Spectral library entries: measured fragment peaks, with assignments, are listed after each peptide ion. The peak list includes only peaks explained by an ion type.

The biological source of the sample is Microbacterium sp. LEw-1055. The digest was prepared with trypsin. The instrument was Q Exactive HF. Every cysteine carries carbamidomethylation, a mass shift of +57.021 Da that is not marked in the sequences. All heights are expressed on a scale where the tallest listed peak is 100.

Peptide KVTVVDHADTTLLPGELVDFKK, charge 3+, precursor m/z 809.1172
1032.573 100 y9
284.124 27 internal-PGE
611.300 26 internal-PGELVD
397.209 25 internal-LPGE
537.302 22 y4
422.279 20 y3
935.521 17 y8
1393.762 14 b13
636.373 12 y5
1280.681 12 b12
276.170 11 internal-FK
496.279 11 internal-PGELV
1167.604 7 b11
173.129 6 internal-VT-CO
1145.646 6 y10
275.208 6 y2
201.123 5 internal-VT
228.170 5 b2
1014.560 4 y9-H2O
749.464 4 y6
575.298 4 b11-H2O++
527.351 4 b5
Confidence: 0.99

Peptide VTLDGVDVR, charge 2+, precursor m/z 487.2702
72.081 100 imm(V)
274.188 73 y2
86.097 69 imm(L/I)
173.128 37 a2
175.119 29 y1
201.124 21 b2
545.304 11 y5
773.411 9 y7
183.114 7 b2-H2O
660.326 7 y6
Confidence: 0.99

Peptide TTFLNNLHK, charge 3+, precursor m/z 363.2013
120.081 100 imm(F)
130.086 57 y1-NH3
86.097 42 imm(L/I)
110.072 39 imm(H)
221.129 28 internal-TF-CO
175.107 16 a2
284.172 15 y2
84.081 14 imm(K-NH3)
266.160 10 y2-H2O
625.340 8 y5
147.113 7 y1
342.177 7 internal-LNN
87.056 7 imm(N)
129.102 7 y1-H2O
229.094 7 internal-NN
738.420 5 y6
251.150 5 internal-LH
203.102 4 b2
249.123 2 internal-TF
185.092 2 b2-H2O
608.320 2 y5-NH3
332.161 2 b3-H2O
228.135 2 internal-LN
479.235 2 internal-NNLH
397.253 2 y3
511.298 2 y4
Confidence: 0.99